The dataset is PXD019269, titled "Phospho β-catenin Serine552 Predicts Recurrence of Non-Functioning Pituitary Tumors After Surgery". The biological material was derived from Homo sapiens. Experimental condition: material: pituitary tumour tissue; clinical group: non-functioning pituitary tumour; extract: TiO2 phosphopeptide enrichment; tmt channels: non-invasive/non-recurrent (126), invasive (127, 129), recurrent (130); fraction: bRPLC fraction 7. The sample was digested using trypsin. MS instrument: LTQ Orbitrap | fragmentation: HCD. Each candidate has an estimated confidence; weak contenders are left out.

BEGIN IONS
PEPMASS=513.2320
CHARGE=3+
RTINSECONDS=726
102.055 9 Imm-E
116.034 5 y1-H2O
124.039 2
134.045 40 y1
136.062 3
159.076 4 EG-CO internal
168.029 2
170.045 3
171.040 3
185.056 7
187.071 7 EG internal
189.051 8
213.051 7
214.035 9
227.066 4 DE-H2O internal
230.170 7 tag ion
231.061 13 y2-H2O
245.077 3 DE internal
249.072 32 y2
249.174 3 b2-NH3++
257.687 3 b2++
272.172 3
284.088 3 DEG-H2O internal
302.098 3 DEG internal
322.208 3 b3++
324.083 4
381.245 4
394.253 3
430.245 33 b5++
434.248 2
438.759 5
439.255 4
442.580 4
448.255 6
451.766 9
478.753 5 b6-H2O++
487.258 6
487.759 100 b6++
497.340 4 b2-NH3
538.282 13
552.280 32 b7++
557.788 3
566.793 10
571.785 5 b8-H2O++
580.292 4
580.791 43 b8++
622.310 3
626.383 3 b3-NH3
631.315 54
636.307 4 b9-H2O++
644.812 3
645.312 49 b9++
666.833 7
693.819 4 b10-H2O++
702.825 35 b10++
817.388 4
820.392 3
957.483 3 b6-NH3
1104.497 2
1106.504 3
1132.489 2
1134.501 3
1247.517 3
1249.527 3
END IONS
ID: (+229.16)-KRETDDEGEDD (95%)
Modifications: a TMT 6/10/11-plex tag on the N-terminus | Chemical formula: C57[13C]4H97N16[15N]O29 | Theoretical neutral mass: 1536.6743 Da | Mass error: -0.1 ppm | Share of listed intensity explained: 68% | Bonds covered: 8 of 10 | Protein: Acidic leucine-rich nuclear phosphoprotein 32 family member B (ANP32B, Q92688) | Residues: 241-251 | Precursor neutral mass: 1536.674 Da | Order not shown by the fragments: K1-R2, T4-D5